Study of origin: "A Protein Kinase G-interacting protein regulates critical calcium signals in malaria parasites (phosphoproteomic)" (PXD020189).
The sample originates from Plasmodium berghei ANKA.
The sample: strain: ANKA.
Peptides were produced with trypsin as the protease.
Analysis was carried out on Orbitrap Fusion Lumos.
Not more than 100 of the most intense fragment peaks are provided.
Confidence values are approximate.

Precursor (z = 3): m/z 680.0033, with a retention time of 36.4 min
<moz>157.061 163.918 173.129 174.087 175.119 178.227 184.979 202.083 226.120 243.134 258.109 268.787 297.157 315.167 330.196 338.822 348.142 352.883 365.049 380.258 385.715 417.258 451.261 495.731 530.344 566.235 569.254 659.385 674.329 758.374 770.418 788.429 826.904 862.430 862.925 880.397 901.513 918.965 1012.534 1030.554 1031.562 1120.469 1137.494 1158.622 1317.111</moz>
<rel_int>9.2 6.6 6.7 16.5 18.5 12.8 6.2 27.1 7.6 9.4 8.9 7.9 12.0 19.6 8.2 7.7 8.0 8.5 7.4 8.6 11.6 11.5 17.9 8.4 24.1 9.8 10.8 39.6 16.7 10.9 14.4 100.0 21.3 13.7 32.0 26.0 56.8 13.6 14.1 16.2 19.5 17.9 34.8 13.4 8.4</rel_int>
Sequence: NSLAHNNEQEIEELNKR
Match probability: 99%
PTMs: none; Chemical formula: C83H136N28O32; Mass error: +0.3 ppm; Explained intensity: 78%; Backbone bonds with an ion: 12 of 16; Source protein: FACT complex subunit (PBANKA_1232200, A0A509ANT9); Protein positions: 529-545; Order not fixed by the main ion series: N1-S2, N6-E8, N15-K16
Peak labels: 174.09 (a2), 175.12 (y1), 202.08 (b2), 243.13 (EI internal), 258.11 (EQ internal), 297.16 (b3-H2O), 315.17 (b3), 330.20 (y5^2), 385.72 (y6-H2O^2), 417.26 (y3), 451.26 (y7^2), 530.34 (y4), 569.25 (b10^2), 659.39 (y5), 674.33 (precursor-NH3^3), 758.37 (y12^2), 770.42 (y6-H2O), 788.43 (y6), 826.90 (y13^2), 862.43 (y14^2), 880.40 (b8), 901.51 (y7), 918.97 (y15^2), 1030.55 (y8), 1031.56 (y8 isotope), 1120.47 (b10-NH3), 1137.49 (b10), 1158.62 (y9)